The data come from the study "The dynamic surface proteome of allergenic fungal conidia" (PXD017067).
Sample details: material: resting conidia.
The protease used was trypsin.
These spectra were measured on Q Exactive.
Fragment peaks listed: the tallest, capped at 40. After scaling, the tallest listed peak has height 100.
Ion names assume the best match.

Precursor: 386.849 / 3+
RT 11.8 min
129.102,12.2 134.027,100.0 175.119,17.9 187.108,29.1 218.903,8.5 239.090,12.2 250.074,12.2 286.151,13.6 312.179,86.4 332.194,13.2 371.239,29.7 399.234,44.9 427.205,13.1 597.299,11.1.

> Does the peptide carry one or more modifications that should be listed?
Yes. Modification(s): oxidation on M4.

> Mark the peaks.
{"y_1": 175.119, "y_2": 312.179, "y_3": 427.205, "b_2": 286.151, "b_3": 399.234, "b_5-CH4SO": 597.299, "a_3": 371.239}

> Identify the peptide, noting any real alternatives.
* RELM[Oxidation]DADHR 0.99

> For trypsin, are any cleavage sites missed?
1 missed: after R1.